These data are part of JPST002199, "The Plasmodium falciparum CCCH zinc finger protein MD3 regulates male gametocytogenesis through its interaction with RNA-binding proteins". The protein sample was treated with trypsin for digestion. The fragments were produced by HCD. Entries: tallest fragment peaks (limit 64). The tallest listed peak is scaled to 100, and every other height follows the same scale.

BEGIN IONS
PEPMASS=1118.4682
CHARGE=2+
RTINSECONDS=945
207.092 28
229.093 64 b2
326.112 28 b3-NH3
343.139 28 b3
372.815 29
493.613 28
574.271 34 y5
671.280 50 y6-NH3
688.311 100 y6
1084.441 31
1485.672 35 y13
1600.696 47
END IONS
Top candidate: NNNYMNNNNNNNINNNNGR, probability 90%
Modifications: none | Formula: C84H130N36O35S | Theoretical neutral mass: 2234.9220 Da | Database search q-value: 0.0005 | Neutral mass: 2234.922 Da | Order not shown by the fragments: Y4-N6, N7-I13, N15-R19